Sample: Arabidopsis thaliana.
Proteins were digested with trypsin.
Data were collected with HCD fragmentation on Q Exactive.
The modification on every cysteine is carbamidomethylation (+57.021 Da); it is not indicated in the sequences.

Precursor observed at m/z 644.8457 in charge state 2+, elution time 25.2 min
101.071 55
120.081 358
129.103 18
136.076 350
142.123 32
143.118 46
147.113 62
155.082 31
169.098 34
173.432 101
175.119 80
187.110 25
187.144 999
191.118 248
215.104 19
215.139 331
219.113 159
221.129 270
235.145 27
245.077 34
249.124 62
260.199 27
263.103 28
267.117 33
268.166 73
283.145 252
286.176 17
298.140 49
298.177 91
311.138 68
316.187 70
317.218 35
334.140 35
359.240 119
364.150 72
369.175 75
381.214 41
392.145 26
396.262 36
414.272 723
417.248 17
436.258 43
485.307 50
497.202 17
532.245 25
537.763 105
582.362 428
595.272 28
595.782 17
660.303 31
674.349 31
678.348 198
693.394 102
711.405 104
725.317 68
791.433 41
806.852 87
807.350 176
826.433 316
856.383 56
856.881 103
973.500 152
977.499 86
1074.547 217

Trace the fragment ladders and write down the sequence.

The 2+ precursor at m/z 644.8457 corresponds to a neutral mass of 1287.677 Da.

y ladder as read from the C-terminus, with water plus a proton (19.018) as the base:
y1 147.113: +128.095 = K
y2 260.199: +113.086 = L/I
y3 317.218: +57.019 = G
y4 414.272: +97.054 = P
y5 485.307: +71.035 = A
y6 582.362: +97.055 = P
y7 711.405: +129.043 = E
y8 826.433: +115.028 = D
y9 973.500: +147.067 = F
y10 1074.547: +101.047 = T
Whole peptide (MH+) minus the last y ion: 214.14 = possibly L/I + T (order not shown)

We read the b series from the N-terminus, starting from a proton (1.007):
b2 215.139: +214.132 = possibly L/I + T (order not shown)
b3 316.187: +101.048 = T

These steps get as far as <214.132>TFDEPAPGLK, leaving the gaps open. L stands for leucine or isoleucine, which have the same mass.

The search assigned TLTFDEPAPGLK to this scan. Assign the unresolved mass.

214.132 Da is TL, whose residues add up to 214.132.
Total: 1287.671 Da calculated, 1287.677 Da from the precursor.

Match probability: 99%
Marked peaks: [(147.11, "y1"), (260.20, "y2"), (317.22, "y3"), (414.27, "y4"), (485.31, "y5"), (582.36, "y6"), (711.41, "y7"), (826.43, "y8"), (973.50, "y9"), (1074.55, "y10"), (215.14, "b2"), (316.19, "b3"), (129.10, "y1-18"), (396.26, "y4-18"), (693.39, "y7-18"), (298.18, "b3-18"), (187.14, "a2"), (155.08, "internal-PG"), (169.10, "internal-PA"), (221.13, "internal-TF-28"), (245.08, "internal-DE"), (249.12, "internal-TF"), (263.10, "internal-FD"), (268.17, "internal-PGL"), (298.14, "internal-EPA"), (364.15, "internal-TFD"), (392.15, "internal-FDE"), (436.26, "internal-PAPGL"), (120.08, "imm(F)")]